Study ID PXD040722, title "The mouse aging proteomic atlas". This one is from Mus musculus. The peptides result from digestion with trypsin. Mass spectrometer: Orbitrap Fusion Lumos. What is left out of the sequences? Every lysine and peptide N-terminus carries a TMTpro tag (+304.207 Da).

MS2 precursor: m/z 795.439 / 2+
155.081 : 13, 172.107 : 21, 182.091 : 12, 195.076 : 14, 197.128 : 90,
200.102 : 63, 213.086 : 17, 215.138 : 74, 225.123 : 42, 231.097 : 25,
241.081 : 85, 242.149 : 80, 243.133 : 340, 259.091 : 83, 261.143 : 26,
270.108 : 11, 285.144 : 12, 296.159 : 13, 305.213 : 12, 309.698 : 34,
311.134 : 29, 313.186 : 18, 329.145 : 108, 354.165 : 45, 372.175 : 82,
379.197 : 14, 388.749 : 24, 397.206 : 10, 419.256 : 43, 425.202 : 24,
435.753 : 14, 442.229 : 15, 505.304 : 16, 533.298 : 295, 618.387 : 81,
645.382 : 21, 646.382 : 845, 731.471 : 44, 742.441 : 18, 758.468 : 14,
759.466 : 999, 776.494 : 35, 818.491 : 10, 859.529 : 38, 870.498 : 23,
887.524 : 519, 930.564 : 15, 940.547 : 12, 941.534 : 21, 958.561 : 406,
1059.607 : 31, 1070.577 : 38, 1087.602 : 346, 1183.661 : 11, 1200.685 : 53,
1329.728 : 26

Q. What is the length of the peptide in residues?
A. 11 residues in total.

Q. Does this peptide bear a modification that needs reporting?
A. No.

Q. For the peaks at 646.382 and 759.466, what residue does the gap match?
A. The residue mass of leucine or isoleucine (L/I) is 113.084, which matches the gap of 113.084.

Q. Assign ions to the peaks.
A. 759.466 = b(4), 646.382 = b(3), 887.524 = b(5), 958.561 = b(6), 1087.602 = b(7), 243.133 = y(2)-H2O, 533.298 = b(2), 329.145 = int. QAE, 241.081 = int. EE-H2O, 259.091 = int. EE, 372.175 = y(3)-H2O, 618.387 = a(3), 242.149 = int. LQ, 200.102 = int. QA, 1200.685 = b(8), 731.471 = a(4), 419.256 = b(1), 859.529 = a(5), 1070.577 = b(7)-NH3, 1059.607 = a(7), 311.134 = int. QAE-H2O, 261.143 = y(2), 1329.728 = b(9), 231.097 = int. EE-CO, 870.498 = b(5)-NH3, 941.534 = b(6)-NH3, 172.107 = int. QA-CO, 313.186 = int. LQA, 742.441 = b(4)-NH3, 505.304 = a(2), 930.564 = a(6), 442.229 = int. LQAE, 940.547 = b(6)-H2O, 305.213 = whole tag, 1183.661 = b(8)-NH3

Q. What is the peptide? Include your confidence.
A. {"NNLLQAELEEL": 0.99}